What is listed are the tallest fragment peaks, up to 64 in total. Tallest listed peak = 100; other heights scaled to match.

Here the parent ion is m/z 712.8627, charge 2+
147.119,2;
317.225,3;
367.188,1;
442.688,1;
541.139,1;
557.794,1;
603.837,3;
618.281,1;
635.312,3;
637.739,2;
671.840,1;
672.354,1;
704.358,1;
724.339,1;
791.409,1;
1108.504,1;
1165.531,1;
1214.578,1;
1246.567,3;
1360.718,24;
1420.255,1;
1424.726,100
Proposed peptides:
  RSVYEPM(+15.99)QTGLK [90%]
Formula: C61H101N17O20S; Calculated monoisotopic mass: 1423.7130 Da; Matched intensity: 68%; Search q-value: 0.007; Residues whose order the peaks leave open: R1-E5, P6-T9, L11-K12
Identified fragments:
635.312  b_5
1108.504  b_9
1165.531  b_10 +G
618.281  b_5-NH3
704.358  prec-NH3++
1424.726  prec

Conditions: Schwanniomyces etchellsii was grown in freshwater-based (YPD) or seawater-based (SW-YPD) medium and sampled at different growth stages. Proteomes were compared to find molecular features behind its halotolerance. The sample: organism: Schwanniomyces etchellsii; strain: CECT 11406; material: yeast cells. The protease here was trypsin. Data acquired on TripleTOF 6600+.